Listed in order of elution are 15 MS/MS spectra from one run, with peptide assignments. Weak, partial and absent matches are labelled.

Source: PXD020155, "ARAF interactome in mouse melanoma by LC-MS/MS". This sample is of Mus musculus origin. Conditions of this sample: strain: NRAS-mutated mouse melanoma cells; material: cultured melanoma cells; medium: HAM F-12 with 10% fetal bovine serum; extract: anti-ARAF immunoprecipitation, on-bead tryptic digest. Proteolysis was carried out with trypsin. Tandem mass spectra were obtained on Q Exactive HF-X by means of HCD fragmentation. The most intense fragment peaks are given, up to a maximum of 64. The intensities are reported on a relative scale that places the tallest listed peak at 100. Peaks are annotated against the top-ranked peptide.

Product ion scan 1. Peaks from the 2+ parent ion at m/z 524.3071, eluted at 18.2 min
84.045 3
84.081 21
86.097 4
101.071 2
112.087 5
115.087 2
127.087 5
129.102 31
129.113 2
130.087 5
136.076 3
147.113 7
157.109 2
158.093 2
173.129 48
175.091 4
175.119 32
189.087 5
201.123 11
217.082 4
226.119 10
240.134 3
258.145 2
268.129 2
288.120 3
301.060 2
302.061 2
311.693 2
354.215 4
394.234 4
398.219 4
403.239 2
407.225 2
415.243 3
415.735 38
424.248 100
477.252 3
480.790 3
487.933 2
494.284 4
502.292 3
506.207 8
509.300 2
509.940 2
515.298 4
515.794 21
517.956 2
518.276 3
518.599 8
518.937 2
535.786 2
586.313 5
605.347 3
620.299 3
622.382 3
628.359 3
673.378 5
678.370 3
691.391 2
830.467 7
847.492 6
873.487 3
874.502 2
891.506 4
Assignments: {"y1": 175.119, "y3": 494.284, "y4": 622.382, "y4^2": 311.693, "y6": 847.492, "y6^2": 424.248, "y7^2": 480.790, "b2": 201.123, "b7": 873.487, "y1-H2O": 157.109, "y1-NH3": 158.093, "y3-NH3": 477.252, "y4-NH3": 605.347, "y6-NH3": 830.467, "y6-NH3^2": 415.735, "a2": 173.129, "p-H2O^2": 515.298, "p-NH3^2": 515.794, "int(PQ)": 226.119, "int(PQK)": 354.215, "int(PQKYR)": 673.378, "imm. Q-NH3": 84.045, "imm. K-NH3": 84.081, "imm. L/I": 86.097, "imm. Q": 101.071, "imm. R-NH3": 112.087, "imm. R": 129.113, "imm. Y": 136.076}
Call: SLPQKYRR
Match probability: 70%
Next best: something unlisted (30%)

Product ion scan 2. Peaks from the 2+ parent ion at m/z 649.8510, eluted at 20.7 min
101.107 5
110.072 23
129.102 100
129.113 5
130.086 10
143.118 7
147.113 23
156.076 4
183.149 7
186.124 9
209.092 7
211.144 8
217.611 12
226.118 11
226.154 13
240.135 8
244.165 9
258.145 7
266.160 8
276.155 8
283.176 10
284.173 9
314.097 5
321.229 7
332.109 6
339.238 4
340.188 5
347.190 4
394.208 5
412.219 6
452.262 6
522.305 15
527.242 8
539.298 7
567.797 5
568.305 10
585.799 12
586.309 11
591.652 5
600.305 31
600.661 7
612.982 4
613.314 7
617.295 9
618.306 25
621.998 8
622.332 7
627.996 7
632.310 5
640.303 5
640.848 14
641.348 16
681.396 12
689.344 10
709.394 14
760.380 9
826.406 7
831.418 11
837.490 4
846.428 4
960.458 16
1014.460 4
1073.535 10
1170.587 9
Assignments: {"y1": 147.113, "y2": 276.155, "y9": 1073.535, "y10": 1170.587, "y10^2": 585.799, "b2": 226.154, "b7": 837.490, "y1-H2O": 129.102, "y1-NH3": 130.086, "y2-H2O": 258.145, "b10-H2O^2": 567.797, "a1": 101.107, "p-H2O^2": 640.848, "p-NH3^2": 641.348, "int(KPEG)": 412.219}
Call: KPEKEKPEGEK
Match probability: 70%
Next best: PLEKQKDPSEK (15%); something unlisted (15%)

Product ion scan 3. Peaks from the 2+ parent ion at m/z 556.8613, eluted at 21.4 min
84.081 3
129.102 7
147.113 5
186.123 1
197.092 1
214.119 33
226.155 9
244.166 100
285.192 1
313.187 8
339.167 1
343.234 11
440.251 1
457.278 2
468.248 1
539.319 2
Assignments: no ion series assigned
Call: unassigned

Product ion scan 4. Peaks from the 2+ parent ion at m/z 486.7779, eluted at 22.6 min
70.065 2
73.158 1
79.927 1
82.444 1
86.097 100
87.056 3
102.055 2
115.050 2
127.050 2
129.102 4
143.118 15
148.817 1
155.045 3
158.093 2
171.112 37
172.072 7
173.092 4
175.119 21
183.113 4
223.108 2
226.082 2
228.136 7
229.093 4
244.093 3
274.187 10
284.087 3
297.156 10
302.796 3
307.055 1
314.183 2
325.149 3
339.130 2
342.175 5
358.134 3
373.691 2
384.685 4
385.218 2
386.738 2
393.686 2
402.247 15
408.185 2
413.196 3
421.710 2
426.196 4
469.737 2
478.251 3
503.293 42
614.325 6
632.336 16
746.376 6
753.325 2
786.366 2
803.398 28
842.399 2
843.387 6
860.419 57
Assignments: {"y1": 175.119, "y3": 402.247, "y4": 503.293, "y5": 632.336, "b2": 228.136, "y1-NH3": 158.093, "y3-NH3": 385.218, "y5-H2O": 614.325, "a1": 87.056, "imm. L/I": 86.097, "imm. E": 102.055}
Call: NLLETNLR
Match probability: 85%
Next best: something unlisted (15%)
Order not shown by the fragments: N1-L2, N6-L7

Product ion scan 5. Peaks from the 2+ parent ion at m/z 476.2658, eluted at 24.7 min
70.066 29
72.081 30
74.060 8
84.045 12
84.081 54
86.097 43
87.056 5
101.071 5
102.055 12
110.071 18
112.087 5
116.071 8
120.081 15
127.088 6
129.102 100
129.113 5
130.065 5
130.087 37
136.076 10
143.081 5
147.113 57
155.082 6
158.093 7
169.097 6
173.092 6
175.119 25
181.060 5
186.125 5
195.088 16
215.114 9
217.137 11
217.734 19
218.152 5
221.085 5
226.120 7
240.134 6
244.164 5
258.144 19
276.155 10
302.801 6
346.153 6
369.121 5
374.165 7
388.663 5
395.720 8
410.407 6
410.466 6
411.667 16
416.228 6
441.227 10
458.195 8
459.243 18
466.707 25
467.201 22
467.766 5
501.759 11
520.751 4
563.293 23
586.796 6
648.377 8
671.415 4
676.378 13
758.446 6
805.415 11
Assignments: {"y1": 147.113, "y2": 276.155, "b4": 416.228, "b5": 563.293, "b6": 676.378, "b7": 805.415, "y1-H2O": 129.102, "y1-NH3": 130.087, "y2-H2O": 258.144, "a1": 129.113, "imm. T": 74.060, "imm. E-H2O": 84.045, "imm. K-NH3": 84.081, "imm. L/I": 86.097, "imm. E": 102.055, "imm. R-NH3": 112.087, "imm. F": 120.081}
Call: RGTTFLEK
Match probability: 70%
Next best: something unlisted (30%)

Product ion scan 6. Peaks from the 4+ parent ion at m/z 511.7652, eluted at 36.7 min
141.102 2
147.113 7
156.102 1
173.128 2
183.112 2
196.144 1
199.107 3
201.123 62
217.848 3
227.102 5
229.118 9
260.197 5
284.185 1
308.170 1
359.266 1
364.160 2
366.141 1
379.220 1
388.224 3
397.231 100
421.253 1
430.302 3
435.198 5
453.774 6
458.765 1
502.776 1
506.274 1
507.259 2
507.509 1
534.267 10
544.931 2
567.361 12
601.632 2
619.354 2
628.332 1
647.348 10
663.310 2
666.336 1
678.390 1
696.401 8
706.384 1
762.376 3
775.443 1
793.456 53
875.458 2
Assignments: no ion series assigned
Call: unknown

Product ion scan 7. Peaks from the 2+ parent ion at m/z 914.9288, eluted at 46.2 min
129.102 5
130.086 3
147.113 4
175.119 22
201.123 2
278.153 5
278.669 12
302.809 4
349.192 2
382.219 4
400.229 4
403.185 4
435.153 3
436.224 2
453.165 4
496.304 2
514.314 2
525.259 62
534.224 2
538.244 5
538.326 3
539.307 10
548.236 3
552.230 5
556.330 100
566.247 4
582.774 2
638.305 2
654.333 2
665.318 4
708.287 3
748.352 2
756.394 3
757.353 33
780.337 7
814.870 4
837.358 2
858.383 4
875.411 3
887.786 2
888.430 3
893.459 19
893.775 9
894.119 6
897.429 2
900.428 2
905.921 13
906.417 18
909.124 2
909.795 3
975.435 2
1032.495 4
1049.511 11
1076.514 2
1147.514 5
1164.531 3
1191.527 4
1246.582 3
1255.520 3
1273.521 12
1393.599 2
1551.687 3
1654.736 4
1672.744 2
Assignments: no ion series assigned
Call: none found

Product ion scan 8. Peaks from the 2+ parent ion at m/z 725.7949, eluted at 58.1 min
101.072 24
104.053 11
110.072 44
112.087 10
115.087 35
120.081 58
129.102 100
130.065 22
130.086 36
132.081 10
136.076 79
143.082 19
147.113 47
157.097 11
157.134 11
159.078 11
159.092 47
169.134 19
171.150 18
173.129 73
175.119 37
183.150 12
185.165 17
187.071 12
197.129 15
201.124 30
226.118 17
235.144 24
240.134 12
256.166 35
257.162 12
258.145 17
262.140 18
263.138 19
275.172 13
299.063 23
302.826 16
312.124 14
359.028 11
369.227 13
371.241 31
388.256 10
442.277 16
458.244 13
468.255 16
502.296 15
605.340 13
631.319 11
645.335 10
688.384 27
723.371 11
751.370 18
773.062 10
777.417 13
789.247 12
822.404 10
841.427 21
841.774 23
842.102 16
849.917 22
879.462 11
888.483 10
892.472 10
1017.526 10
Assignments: no ion series assigned
Call: unassigned

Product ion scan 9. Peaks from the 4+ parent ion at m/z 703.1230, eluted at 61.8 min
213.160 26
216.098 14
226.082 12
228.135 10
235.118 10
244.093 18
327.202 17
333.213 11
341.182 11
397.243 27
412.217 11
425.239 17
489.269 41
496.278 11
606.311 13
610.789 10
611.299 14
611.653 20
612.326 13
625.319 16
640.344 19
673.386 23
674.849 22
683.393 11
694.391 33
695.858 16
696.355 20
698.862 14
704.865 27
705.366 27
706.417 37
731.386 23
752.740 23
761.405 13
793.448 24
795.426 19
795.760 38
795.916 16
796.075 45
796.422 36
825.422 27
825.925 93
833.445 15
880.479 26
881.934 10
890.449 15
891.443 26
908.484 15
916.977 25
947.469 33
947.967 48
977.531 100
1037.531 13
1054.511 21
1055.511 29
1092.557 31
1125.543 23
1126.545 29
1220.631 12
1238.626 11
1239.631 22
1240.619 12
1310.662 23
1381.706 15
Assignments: {"y3": 333.213, "y4": 496.278, "y6": 706.417, "y7": 793.448, "y8": 880.479, "y9": 977.531, "y9^2": 489.269, "y10": 1092.557, "y20^3": 752.740, "y21^3": 795.760, "y22^3": 833.445, "b4": 425.239, "b11^2": 625.319, "b12^2": 674.849, "b13^2": 731.386, "b14^2": 795.426, "b16^2": 916.977, "b16^3": 611.653, "a4": 397.243, "p-NH3^4": 698.862, "int(KDP)": 341.182}
Call: [-17.0265]-QSLIESSHRVEVLQKDPSSPLYSVK
Match probability: 99%
Order not shown by the fragments: Q1-L3, S6-E11, P20-L21, S23-K25

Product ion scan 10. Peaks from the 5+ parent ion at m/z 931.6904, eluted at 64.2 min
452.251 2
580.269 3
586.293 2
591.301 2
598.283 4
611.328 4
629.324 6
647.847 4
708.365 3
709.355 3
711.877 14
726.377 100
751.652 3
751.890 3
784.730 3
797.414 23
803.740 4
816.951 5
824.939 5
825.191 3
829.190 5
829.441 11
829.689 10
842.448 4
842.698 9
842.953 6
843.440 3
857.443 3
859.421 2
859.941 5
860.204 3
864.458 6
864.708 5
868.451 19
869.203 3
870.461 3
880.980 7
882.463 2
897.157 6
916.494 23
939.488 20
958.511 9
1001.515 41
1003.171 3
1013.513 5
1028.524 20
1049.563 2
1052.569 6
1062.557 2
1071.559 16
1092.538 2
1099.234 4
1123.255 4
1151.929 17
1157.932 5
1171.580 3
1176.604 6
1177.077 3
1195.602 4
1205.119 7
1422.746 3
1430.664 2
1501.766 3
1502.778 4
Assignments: no ion series assigned
Call: unknown

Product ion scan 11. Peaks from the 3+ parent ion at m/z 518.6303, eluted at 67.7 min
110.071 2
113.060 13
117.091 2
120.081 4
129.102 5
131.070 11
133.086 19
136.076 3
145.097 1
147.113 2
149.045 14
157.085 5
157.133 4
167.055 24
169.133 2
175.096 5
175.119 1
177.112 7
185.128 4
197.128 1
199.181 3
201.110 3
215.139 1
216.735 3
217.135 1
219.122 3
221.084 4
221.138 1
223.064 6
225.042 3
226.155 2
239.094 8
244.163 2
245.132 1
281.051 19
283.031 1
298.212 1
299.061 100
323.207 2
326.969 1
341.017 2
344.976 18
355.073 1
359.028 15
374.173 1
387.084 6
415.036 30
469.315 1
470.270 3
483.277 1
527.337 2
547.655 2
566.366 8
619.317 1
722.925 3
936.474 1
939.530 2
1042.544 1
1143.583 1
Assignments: no ion series assigned
Call: unknown

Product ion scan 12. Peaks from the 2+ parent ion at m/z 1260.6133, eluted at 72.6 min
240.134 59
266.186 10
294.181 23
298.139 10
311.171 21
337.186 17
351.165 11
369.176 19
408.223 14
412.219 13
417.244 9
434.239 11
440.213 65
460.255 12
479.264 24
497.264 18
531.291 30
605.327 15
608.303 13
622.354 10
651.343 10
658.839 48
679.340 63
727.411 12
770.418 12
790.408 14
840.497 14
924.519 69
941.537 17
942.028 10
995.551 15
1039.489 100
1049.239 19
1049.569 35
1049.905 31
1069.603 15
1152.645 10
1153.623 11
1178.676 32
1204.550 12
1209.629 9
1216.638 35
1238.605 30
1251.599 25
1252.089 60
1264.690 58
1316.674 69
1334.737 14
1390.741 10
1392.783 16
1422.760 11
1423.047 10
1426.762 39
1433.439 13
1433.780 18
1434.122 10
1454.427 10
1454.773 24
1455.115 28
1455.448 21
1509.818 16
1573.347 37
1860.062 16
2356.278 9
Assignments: {"y5": 622.354, "y11": 1316.674, "y11^2": 658.839, "y19^2": 1039.489, "b12": 1204.550, "y5-NH3": 605.327, "p-H2O^2": 1251.599, "p-NH3^2": 1252.089}
Call: TIIDMSSANGVDYVIMGMPHRGR
Match probability: 60%
Next best: something unlisted (40%)

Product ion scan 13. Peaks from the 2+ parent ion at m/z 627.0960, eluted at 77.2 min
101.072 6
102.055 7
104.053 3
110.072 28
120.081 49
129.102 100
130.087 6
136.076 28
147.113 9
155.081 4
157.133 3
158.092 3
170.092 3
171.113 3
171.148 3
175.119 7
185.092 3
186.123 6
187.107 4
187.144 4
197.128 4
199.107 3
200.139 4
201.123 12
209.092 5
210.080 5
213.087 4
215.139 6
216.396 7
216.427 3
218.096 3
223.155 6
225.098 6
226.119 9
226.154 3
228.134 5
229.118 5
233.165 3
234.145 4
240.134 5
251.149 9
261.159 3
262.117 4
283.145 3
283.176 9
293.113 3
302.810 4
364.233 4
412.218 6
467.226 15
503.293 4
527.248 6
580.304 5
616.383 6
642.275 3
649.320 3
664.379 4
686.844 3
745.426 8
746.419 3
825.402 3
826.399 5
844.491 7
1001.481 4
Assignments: no ion series assigned
Call: unassigned

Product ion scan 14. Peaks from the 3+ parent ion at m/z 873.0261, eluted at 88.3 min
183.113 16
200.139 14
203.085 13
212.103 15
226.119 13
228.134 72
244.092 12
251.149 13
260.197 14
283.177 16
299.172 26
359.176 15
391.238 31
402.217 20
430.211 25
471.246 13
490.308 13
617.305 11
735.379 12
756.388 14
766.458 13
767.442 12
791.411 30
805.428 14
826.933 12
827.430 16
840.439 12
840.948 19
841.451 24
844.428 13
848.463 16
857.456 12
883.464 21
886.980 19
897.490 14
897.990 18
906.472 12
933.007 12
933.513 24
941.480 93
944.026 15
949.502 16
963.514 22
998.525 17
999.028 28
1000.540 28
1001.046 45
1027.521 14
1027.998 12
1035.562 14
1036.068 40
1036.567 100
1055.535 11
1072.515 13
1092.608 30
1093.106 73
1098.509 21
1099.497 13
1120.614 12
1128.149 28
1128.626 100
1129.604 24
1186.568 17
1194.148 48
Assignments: no ion series assigned
Call: unidentified
Several fragments fit a peptide of similar m/z: AGVMALANLLQIQRHDDYLVMLK [z=3] - b3 228.134, y2 260.197, b4 359.176, y3 391.238, b5 430.211, y4 490.308, y6 766.458

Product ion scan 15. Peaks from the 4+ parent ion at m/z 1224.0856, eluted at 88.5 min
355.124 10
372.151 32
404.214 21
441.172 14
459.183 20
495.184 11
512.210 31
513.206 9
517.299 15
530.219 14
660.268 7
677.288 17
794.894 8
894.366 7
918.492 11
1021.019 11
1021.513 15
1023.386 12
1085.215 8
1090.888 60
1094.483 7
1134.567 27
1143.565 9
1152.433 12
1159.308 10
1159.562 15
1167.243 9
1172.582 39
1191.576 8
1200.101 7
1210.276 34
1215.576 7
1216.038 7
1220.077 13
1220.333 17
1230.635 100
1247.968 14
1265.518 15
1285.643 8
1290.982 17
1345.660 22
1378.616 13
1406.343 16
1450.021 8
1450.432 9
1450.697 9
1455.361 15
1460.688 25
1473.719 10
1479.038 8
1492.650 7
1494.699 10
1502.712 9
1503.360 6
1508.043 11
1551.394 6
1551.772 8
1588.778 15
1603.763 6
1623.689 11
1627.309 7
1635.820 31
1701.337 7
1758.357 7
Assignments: no ion series assigned
Call: no confident match